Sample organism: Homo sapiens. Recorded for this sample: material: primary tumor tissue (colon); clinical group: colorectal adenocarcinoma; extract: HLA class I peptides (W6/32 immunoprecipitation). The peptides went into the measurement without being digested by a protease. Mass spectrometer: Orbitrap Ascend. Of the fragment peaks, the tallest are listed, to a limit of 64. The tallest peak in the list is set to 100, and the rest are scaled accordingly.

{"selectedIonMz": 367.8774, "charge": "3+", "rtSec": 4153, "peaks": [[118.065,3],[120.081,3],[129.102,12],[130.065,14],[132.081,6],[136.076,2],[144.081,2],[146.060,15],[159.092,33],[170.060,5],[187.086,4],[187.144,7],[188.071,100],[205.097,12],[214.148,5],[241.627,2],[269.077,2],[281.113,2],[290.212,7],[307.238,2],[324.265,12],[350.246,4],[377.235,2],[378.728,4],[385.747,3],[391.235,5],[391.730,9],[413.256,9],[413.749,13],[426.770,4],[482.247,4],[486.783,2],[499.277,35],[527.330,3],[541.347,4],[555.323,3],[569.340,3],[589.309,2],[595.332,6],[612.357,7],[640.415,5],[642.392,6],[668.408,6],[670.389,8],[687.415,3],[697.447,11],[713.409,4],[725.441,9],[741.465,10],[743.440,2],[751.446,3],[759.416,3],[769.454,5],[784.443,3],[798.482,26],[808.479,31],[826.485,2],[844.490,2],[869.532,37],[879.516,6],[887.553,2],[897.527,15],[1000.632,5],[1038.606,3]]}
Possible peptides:
1) RARDIITAW, 0.99
Modified residues: none; Precursor error: +1.2 ppm; Share of listed intensity explained: 39%; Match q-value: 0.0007; Protein match: Interleukin-1 receptor-associated kinase 1 (IRAK1, P51617); Residues: 94-102; Order taken from the database: R1-D4
Fragment ions:
* 159.092 = imm W
* 187.086 = y1-H2O
* 205.097 = y1
* 241.627 = b4-NH3(2+)
* 413.749 = b7(2+)
* 482.247 = b4-NH3
* 499.277 = b4
* 595.332 = b5-NH3
* 612.357 = b5
* 697.447 = a6
* 725.441 = b6
* 808.479 = b7-H2O
* 826.485 = b7
* 869.532 = a8
* 879.516 = b8-H2O
* 897.527 = b8